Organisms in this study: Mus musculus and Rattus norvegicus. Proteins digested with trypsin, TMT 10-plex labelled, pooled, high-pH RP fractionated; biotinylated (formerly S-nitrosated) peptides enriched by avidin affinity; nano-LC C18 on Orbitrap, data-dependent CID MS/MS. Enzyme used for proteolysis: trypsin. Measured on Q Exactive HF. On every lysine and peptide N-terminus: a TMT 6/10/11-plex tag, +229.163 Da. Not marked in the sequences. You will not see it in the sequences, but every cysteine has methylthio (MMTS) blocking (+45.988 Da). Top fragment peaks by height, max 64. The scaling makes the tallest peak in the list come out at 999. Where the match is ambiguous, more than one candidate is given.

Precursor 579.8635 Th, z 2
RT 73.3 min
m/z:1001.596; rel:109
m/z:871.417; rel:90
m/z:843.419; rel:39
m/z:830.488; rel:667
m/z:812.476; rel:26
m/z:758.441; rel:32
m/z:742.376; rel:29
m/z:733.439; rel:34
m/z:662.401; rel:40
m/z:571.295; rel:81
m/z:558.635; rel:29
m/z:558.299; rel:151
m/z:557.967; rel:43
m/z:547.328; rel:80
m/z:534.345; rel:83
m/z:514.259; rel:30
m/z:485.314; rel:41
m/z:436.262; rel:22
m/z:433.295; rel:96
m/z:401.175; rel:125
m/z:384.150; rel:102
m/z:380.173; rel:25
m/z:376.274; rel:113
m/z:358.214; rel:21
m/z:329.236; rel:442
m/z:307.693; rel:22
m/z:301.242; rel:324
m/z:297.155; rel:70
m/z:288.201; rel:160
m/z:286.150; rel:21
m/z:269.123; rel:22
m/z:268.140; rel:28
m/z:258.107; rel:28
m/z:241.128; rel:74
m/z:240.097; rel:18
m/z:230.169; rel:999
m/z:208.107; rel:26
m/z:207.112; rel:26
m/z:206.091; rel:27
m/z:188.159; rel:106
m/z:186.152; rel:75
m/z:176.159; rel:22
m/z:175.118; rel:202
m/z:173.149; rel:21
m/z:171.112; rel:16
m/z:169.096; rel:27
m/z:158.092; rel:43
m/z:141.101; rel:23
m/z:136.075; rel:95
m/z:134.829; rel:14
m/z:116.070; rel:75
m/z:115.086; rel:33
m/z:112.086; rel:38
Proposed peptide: VPAQTGK [99%]
PTMs: only the fixed ones
Molecular formula: C46[13C]8H93N11[15N]2O14
Calculated monoisotopic mass: 1157.7174 Da
Error: -4.3 ppm
Explained intensity: 56%
Cleavages seen: 6 of 6
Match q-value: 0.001
Species: Rattus norvegicus
Residues whose order the peaks leave open: none
Labelled peaks:
* 230.169 = tag ion
* 297.155 = internal PAQ
* 301.242 = a1
* 329.236 = b1
* 358.214 = y5-18(2+)
* 376.274 = y1
* 433.295 = y2
* 534.345 = y3
* 662.401 = y4
* 733.439 = y5
* 812.476 = y6-18
* 830.488 = y6